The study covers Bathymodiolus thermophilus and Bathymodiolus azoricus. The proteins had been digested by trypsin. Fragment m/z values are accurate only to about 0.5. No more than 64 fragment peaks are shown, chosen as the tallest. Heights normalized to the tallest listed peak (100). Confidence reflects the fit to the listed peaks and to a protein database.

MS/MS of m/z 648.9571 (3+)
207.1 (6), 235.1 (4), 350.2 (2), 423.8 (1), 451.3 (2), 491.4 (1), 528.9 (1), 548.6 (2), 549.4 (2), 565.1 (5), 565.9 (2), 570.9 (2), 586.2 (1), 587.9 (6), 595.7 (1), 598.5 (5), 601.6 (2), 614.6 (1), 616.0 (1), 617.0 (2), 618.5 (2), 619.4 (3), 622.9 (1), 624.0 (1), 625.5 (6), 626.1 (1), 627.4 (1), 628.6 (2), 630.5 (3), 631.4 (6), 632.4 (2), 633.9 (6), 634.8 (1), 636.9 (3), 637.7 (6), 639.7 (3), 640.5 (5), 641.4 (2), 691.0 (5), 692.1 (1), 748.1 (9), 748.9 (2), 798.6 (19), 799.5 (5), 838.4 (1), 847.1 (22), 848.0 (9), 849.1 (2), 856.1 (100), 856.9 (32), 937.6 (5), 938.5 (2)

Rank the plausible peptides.
AYDTNNAVDYQDEKGNK, 0.99

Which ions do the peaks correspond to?
207.1 is a2; 235.1 is b2; 598.5 is y10^2+; 633.9 is y11^2+; 691.0 is y12^2+; 748.1 is y13^2+; 798.6 is y14^2+; 847.1 is y15-18^2+; 856.1 is y15^2+; 937.6 is y16^2+

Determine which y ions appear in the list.
y10, y11, y12, y13, y14, y15 and y16.

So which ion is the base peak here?
m/z 856.1 is assigned as y15^2+, that is, the last 15 residues (DTNNAVDYQDEKGNK), charge 2+.

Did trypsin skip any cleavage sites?
1 (after K14).